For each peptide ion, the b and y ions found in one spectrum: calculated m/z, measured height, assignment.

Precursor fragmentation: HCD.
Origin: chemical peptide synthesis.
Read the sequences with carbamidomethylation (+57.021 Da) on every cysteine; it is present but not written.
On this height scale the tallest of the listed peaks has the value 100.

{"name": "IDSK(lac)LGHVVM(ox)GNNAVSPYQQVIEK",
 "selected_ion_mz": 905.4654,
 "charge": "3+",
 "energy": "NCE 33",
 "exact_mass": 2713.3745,
 "mz": [147.113, 229.118, 276.155, 316.150, 389.239, 488.308, 502.774, 516.266, 546.290, 584.805, 613.316, 616.366, 629.350, 670.337, 727.359, 744.425, 762.877, 823.431, 896.949, 907.488, 922.499, 1004.541, 1021.568, 1091.573, 1168.603, 1190.642, 1225.625, 1261.679, 1339.667, 1375.722, 1453.710, 1524.748, 1623.816, 1693.821],
 "relInt": [19, 12, 11, 5, 13, 14, 21, 9, 10, 5, 4, 18, 4, 7, 10, 16, 36, 19, 5, 15, 27, 75, 37, 100, 17, 38, 6, 11, 6, 4, 3, 5, 5, 2],
 "assignment": ["y1+", "b2+", "y2+", "b3+", "y3+", "y4+", "y8++", "b4+", "y9++", "b10++", "b11++", "y5+", "b5+", "b12++", "b13++", "y6+", "b14++", "b7+", "y16++", "y7+", "b8+", "y8+", "b9+", "y9+", "b10+", "y10+", "b11+", "y11+", "b12+", "y12+", "b13+", "b14+", "b15+", "y15+"]}

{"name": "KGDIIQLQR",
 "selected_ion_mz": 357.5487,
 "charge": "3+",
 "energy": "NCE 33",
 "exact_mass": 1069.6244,
 "mz": [175.119, 186.124, 208.634, 264.163, 301.151, 303.178, 414.235, 416.262, 544.320],
 "relInt": [100, 6, 1, 2, 42, 23, 52, 46, 35],
 "assignment": ["y1+", "b2+", "y3++", "b5++", "b3+", "y2+", "b4+", "y3+", "y4+"]}

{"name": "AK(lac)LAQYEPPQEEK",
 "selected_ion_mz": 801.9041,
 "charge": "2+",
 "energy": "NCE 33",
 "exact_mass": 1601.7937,
 "mz": [147.113, 272.160, 276.155, 385.245, 405.198, 456.282, 630.309, 727.362, 747.404, 856.405, 1019.468, 1147.527, 1218.564, 1331.648],
 "relInt": [19, 48, 2, 23, 3, 6, 12, 100, 3, 6, 11, 7, 18, 9],
 "assignment": ["y1+", "b2+", "y2+", "b3+", "y3+", "b4+", "y5+", "y6+", "b6+", "y7+", "y8+", "y9+", "y10+", "y11+"]}

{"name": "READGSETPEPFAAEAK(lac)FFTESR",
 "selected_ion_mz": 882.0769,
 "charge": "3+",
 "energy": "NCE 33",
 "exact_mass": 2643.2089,
 "mz": [175.119, 262.151, 391.194, 472.209, 472.215, 492.241, 585.257, 616.269, 639.310, 658.791, 745.311, 786.378, 786.888, 846.359, 986.494, 1057.531, 1072.454, 1186.574, 1257.611, 1316.575, 1328.648, 1475.717, 1572.769],
 "relInt": [33, 32, 13, 25, 25, 29, 11, 6, 38, 6, 35, 70, 11, 70, 41, 52, 100, 35, 45, 8, 28, 11, 21],
 "assignment": ["y1+", "y2+", "y3+", "b9++", "b4+", "y4+", "b11++", "b6+", "y5+", "b12++", "b7+", "y6+", "y13++", "b8+", "y7+", "y8+", "b10+", "y9+", "y10+", "b12+", "y11+", "y12+", "y13+"]}

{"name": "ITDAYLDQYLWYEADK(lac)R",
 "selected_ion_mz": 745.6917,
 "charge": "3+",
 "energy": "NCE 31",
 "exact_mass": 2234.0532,
 "mz": [175.119, 215.139, 330.166, 375.235, 427.206, 490.262, 561.299, 564.266, 677.350, 690.342, 722.349, 853.405, 920.436, 1039.484, 1061.492, 1083.499, 1152.568, 1196.583],
 "relInt": [33, 16, 22, 48, 12, 19, 40, 17, 9, 80, 2, 100, 10, 53, 2, 11, 21, 3],
 "assignment": ["y1+", "b2+", "b3+", "y2+", "y6++", "y3+", "y4+", "b5+", "b6+", "y5+", "y10++", "y6+", "b8+", "y7+", "y16++", "b9+", "y8+", "b10+"]}

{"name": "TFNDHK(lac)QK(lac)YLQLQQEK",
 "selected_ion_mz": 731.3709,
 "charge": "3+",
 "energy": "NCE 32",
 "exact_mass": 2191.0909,
 "mz": [147.113, 249.123, 276.155, 404.214, 532.273, 572.275, 615.252, 645.357, 653.807, 773.415, 815.368, 857.960, 886.499, 915.473, 943.427, 958.979, 972.495, 1049.563, 1143.543, 1249.679, 1547.749],
 "relInt": [100, 39, 17, 51, 59, 36, 26, 70, 2, 62, 6, 10, 41, 3, 36, 14, 15, 37, 3, 31, 8],
 "assignment": ["y1+", "b2+", "y2+", "y3+", "y4+", "b8++", "b5+", "y5+", "b9++", "y6+", "b6+", "y12++", "y7+", "y13++", "b7+", "b14++", "y14++", "y8+", "b8+", "y9+", "b11+"]}

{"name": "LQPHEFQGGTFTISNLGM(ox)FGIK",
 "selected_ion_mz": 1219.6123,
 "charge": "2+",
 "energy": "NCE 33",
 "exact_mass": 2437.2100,
 "mz": [147.113, 242.150, 260.197, 317.218, 464.287, 476.262, 605.304, 668.344, 752.373, 781.428, 895.471, 982.503, 1242.590, 1558.793, 1770.881],
 "relInt": [55, 83, 22, 65, 100, 49, 47, 54, 43, 26, 23, 52, 24, 33, 71],
 "assignment": ["y1+", "b2+", "y2+", "y3+", "y4+", "b4+", "b5+", "y6+", "b6+", "y7+", "y8+", "y9+", "b11+", "y15+", "b16+"]}

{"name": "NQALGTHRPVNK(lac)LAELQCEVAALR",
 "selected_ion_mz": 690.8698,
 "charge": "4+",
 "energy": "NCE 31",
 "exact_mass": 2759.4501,
 "mz": [175.119, 243.109, 288.203, 314.146, 359.240, 427.230, 430.277, 463.585, 501.279, 524.958, 529.346, 537.794, 567.973, 585.299, 594.815, 605.667, 658.388, 694.873, 751.415, 786.934, 851.455, 878.459, 893.480, 907.997, 972.026, 1074.580, 1188.623, 1388.739, 1572.860],
 "relInt": [34, 22, 19, 22, 28, 4, 100, 3, 20, 6, 80, 4, 4, 2, 10, 7, 54, 56, 35, 45, 76, 4, 5, 27, 41, 2, 4, 1, 2],
 "assignment": ["y1+", "b2+", "y2+", "b3+", "y3+", "b4+", "y4+", "b12+++", "b13+++", "b14+++", "y5+", "b10++", "b15+++", "b6+", "b11++", "b16+++", "y6+", "b12++", "b13++", "b14++", "b15++", "b8+", "y15++", "b16++", "b17++", "b10+", "b11+", "b12+", "b14+"]}

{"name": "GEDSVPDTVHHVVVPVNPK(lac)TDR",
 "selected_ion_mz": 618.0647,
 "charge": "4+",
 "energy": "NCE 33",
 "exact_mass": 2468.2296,
 "mz": [175.119, 187.071, 290.146, 296.158, 302.098, 344.685, 389.130, 391.194, 401.706, 425.198, 458.221, 488.199, 491.244, 499.767, 549.301, 585.251, 587.760, 591.310, 637.294, 686.828, 688.362, 727.371, 736.362, 784.889, 802.405, 834.423, 891.444, 901.474, 943.000, 998.527, 1037.453, 1084.577, 1097.595, 1174.512, 1196.663, 1273.581, 1372.649, 1432.791, 1471.718],
 "relInt": [20, 28, 4, 1, 11, 82, 12, 25, 6, 1, 1, 8, 4, 12, 3, 1, 1, 18, 5, 9, 100, 4, 14, 4, 37, 2, 1, 9, 1, 37, 1, 2, 6, 1, 7, 2, 4, 2, 8],
 "assignment": ["y1+", "b2+", "y2+", "y4++", "b3+", "y5++", "b4+", "y3+", "y6++", "b12+++", "b13+++", "b5+", "b14+++", "y8++", "y9++", "b6+", "b11++", "y4+", "b12++", "b13++", "y5+", "b20+++", "b14++", "b15++", "y6+", "b16++", "b17++", "y7+", "y16++", "y8+", "b10+", "y19++", "y9+", "b11+", "y10+", "b12+", "b13+", "y12+", "b14+"]}

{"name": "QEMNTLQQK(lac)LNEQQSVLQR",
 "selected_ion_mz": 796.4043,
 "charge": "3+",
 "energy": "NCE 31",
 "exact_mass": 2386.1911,
 "mz": [175.119, 258.108, 303.178, 416.262, 429.743, 515.330, 602.362, 604.240, 607.828, 643.824, 717.324, 730.421, 835.945, 845.382, 858.479, 893.425, 973.441, 986.476, 987.522, 1065.552, 1101.565, 1173.557, 1214.649, 1286.641, 1400.684, 1414.765, 1542.823],
 "relInt": [100, 52, 43, 75, 2, 22, 54, 20, 3, 1, 11, 46, 2, 17, 45, 1, 23, 1, 34, 10, 71, 4, 37, 3, 1, 11, 4],
 "assignment": ["y1+", "b2+", "y2+", "y3+", "y7++", "y4+", "y5+", "b5+", "y10++", "b10++", "b6+", "y6+", "y13++", "b7+", "y7+", "b14++", "b8+", "b16++", "y8+", "y17++", "y9+", "b9+", "y10+", "b10+", "b11+", "y11+", "y12+"]}

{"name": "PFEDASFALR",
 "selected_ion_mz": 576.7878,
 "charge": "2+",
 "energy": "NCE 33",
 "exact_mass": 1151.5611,
 "mz": [175.119, 245.128, 288.203, 359.240, 374.171, 489.198, 506.309, 560.235, 593.341, 664.378, 779.405, 865.373, 908.447, 1055.516],
 "relInt": [17, 26, 4, 6, 9, 6, 6, 2, 17, 44, 46, 1, 100, 80],
 "assignment": ["y1+", "b2+", "y2+", "y3+", "b3+", "b4+", "y4+", "b5+", "y5+", "y6+", "y7+", "b8+", "y8+", "y9+"]}